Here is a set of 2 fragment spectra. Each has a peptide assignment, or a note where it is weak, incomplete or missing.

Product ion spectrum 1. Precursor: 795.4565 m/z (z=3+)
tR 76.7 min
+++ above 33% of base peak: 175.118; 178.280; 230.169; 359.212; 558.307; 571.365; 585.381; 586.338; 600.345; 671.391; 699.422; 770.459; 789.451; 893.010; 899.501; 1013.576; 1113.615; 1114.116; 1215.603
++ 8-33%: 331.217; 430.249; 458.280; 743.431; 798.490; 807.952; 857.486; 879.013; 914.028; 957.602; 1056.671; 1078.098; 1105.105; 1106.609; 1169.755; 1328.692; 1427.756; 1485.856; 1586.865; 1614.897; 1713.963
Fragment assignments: 175.118 y1; 600.345 y6; 957.602 y7; 1056.671 y8; 1169.755 y9; 585.381 y9^2; 1485.856 y13; 743.431 y13^2; 1614.897 y14; 807.952 y14^2; 1013.576 y18^2; 359.212 b1; 458.280 b2; 586.338 b3; 699.422 b4; 770.459 b5; 899.501 b6; 1215.603 b10; 1328.692 b11; 1427.756 b12; 893.010 b13^2; 331.217 a1; 789.451 p-H2O^3; 230.169 intact tag
Top candidate: (tmt)-EVQLAESGGDLVK(tmt)PAGSLR
Est. probability: 0.75

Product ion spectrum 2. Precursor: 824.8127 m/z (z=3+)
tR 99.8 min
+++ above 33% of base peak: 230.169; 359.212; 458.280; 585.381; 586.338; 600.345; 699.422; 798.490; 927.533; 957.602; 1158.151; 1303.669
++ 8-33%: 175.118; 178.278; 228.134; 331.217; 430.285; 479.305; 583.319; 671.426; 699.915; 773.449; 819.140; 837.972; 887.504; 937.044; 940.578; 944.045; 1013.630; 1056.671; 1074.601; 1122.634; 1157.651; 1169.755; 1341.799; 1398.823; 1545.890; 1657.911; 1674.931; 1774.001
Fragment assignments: 175.118 y1; 600.345 y6; 957.602 y7; 479.305 y7^2; 1056.671 y8; 1169.755 y9; 585.381 y9^2; 1341.799 y11; 1398.823 y12; 699.915 y12^2; 1545.890 y13; 773.449 y13^2; 1674.931 y14; 837.972 y14^2; 1774.001 y15; 887.504 y15^2; 944.045 y16^2; 359.212 b1; 458.280 b2; 586.338 b3; 699.422 b4; 798.490 b5; 927.533 b6; 1074.601 b7; 1303.669 b10; 937.044 b13^2; 583.319 y6-NH3; 940.578 y7-NH3; 1657.911 y14-NH3; 331.217 a1; 430.285 a2; 671.426 a4; 819.140 p-NH3^3; 228.134 internal-VQ; 230.169 intact tag
Top candidate: (tmt)-EVQLVEFGGDLVK(tmt)PAGSLR
Est. probability: 0.75

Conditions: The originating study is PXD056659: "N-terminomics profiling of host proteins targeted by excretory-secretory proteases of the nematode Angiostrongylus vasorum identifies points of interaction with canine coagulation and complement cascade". The study's record names Canis lupus familiaris and Angiostrongylus vasorum. Sample conditions: material: serum; health: healthy; tmt channels: Angiostrongylus vasorum ESP-treated and PBS control, 5 dogs each; extract: post-polymer N-terminal peptides (TAILS). Protein digestion was performed with trypsin. Setup: Orbitrap Fusion Lumos, HCD.